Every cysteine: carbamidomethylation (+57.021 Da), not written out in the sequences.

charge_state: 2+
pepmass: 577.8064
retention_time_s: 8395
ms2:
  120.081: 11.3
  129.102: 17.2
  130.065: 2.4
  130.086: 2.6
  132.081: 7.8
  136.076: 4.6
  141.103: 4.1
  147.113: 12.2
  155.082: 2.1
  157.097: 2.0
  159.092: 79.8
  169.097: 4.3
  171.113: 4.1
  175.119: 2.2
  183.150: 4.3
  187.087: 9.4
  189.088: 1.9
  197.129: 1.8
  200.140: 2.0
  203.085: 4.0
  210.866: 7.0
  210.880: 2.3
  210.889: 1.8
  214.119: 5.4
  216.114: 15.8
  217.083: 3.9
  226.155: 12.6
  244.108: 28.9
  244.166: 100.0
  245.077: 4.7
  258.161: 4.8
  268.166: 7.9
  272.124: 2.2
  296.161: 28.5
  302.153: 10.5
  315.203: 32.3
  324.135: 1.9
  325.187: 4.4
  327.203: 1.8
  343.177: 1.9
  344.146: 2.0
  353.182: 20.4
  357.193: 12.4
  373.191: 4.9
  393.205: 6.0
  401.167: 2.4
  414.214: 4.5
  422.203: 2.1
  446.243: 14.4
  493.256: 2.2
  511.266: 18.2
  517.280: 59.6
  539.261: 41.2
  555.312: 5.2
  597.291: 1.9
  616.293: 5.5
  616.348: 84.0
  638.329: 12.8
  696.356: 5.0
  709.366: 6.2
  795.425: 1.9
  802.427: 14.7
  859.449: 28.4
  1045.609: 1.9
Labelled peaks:
147.113	y1
244.166	y2
315.203	y3
446.243	y4
517.280	y5
616.348	y6
802.427	y7
859.449	y8
296.161	b3
353.182	b4
539.261	b5
638.329	b6
709.366	b7
129.102	y1-H2O
130.086	y1-NH3
226.155	y2-H2O
393.205	y7-NH3²⁺
155.082	a2
268.166	a3
325.187	a4
511.266	a5
141.103	internal-AP-CO
169.097	internal-AP
171.113	internal-LG
203.085	internal-AM
216.114	internal-GW-CO
244.108	internal-GW
302.153	internal-VAM
343.177	internal-GWV
357.193	internal-LGW
373.191	internal-VAMA
414.214	internal-GWVA
159.092	imm W
Proposed peptides:
1) (-17.03)-QALGWVAMAPK 0.99
Precursor error: +2.5 ppm; Matched intensity: 86%; Organism: Homo sapiens; Neutral mass: 1153.598 Da; Residues the ladder does not order: Q1-L3

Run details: The sample was taken from Homo sapiens. Sample conditions: material: stimulated saliva; extract: LysC and trypsin digest; method: nano-LC C18 reversed phase, Q Exactive HF, top12 DDA HCD. The technique used to fragment the peptides was HCD.